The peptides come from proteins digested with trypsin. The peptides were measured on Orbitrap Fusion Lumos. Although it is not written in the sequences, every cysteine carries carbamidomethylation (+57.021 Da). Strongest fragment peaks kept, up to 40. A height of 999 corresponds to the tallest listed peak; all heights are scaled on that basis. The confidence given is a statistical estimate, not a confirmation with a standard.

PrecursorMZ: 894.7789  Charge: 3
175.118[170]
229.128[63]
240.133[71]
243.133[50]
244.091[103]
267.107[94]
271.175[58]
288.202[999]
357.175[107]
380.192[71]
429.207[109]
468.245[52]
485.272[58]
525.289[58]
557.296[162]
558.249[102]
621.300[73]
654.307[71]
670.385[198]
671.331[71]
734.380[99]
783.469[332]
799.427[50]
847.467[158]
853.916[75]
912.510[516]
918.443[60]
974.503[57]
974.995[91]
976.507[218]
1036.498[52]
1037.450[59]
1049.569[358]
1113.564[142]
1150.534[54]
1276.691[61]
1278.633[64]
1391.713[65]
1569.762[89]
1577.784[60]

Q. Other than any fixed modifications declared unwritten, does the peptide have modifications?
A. Yes. Modification(s): oxidation on M20.

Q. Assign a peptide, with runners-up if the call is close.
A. GEKNEIKIEADDNLHEIIAM[Oxidation]DLR 0.99

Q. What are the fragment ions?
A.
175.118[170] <y1>
229.128[63] <unknown>
240.133[71] <unknown>
243.133[50] <internal EI>
244.091[103] <internal NE>
267.107[94] <internal HE>
271.175[58] <y2-NH3>
288.202[999] <y2>
357.175[107] <internal NEI>
380.192[71] <internal LHE>
429.207[109] <b4>
468.245[52] <unknown>
485.272[58] <internal KNEI>
525.289[58] <unknown>
557.296[162] <unknown>
558.249[102] <b5>
621.300[73] <y5>
654.307[71] <b6-NH3>
670.385[198] <y6-CH4SO>
671.331[71] <b6>
734.380[99] <y6>
783.469[332] <y7-CH4SO>
799.427[50] <b7>
847.467[158] <y7>
853.916[75] <b15²⁺>
912.510[516] <b8>
918.443[60] <b16²⁺>
974.503[57] <unknown>
974.995[91] <unknown>
976.507[218] <y8>
1036.498[52] <unknown>
1037.450[59] <unknown>
1049.569[358] <y9-CH4SO>
1113.564[142] <y9>
1150.534[54] <unknown>
1276.691[61] <y11-CH4SO>
1278.633[64] <unknown>
1391.713[65] <y12-CH4SO>
1569.762[89] <b14>
1577.784[60] <y14-CH4SO>

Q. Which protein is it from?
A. Putative auto-transporter adhesin head GIN domain-containing protein (Fjoh_0198, A5FNI5), residues 70 to 92.

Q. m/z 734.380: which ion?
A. The ion at m/z 734.380 is y6, corresponding to the last 6 residues (IAMDLR), charge 1+.

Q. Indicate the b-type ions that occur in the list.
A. b4, b5, b6, b7, b8, b14, b15 and b16.